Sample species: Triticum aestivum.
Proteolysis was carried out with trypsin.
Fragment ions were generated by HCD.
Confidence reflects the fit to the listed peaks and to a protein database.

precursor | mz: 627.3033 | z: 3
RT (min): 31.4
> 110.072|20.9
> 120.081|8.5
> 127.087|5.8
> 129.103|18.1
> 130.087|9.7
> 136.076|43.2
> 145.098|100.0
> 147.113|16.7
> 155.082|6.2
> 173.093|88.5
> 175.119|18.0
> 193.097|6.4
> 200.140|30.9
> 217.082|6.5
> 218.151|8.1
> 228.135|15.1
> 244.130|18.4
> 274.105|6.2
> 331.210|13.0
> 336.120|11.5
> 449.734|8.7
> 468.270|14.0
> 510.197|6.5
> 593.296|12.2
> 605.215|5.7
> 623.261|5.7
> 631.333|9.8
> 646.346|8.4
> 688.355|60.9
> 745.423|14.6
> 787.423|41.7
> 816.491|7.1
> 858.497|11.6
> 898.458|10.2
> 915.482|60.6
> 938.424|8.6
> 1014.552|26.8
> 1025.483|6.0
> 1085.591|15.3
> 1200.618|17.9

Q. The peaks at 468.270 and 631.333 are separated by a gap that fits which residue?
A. Between the peaks lies a gap of 163.063, matching tyrosine (Y), for which the residue mass is 163.063.

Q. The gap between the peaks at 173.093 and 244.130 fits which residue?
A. Observed difference: 71.037. Matching residue: alanine (A). Residue mass: 71.037.

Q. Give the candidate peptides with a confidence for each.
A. TAATDGYDAVQVGYHGVR - 0.99

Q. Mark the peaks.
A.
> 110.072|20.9 H immonium
> 120.081|8.5 ?
> 127.087|5.8 ?
> 129.103|18.1 ?
> 130.087|9.7 ?
> 136.076|43.2 Y immonium
> 145.098|100.0 a2
> 147.113|16.7 ?
> 155.082|6.2 b2-H2O
> 173.093|88.5 b2
> 175.119|18.0 y1
> 193.097|6.4 ?
> 200.140|30.9 int VQ-CO
> 217.082|6.5 int TD
> 218.151|8.1 ?
> 228.135|15.1 int VQ
> 244.130|18.4 b3
> 274.105|6.2 int TDG
> 331.210|13.0 y3
> 336.120|11.5 int DGY
> 449.734|8.7 y8-NH3(2+)
> 468.270|14.0 y4
> 510.197|6.5 ?
> 593.296|12.2 ?
> 605.215|5.7 ?
> 623.261|5.7 ?
> 631.333|9.8 y5
> 646.346|8.4 ?
> 688.355|60.9 y6
> 745.423|14.6 ?
> 787.423|41.7 y7
> 816.491|7.1 ?
> 858.497|11.6 ?
> 898.458|10.2 y8-NH3
> 915.482|60.6 y8
> 938.424|8.6 ?
> 1014.552|26.8 y9
> 1025.483|6.0 ?
> 1085.591|15.3 y10
> 1200.618|17.9 y11

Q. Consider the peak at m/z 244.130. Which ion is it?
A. That peak, m/z 244.130, is b3: the first 3 residues (TAA), charge 1+.

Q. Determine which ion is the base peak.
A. The peak at m/z 145.098 is a2: the first 2 residues (TA), charge 1+, minus CO.

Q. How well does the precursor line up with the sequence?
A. The mass error is +1.1 ppm, as the calculated m/z is 627.3026.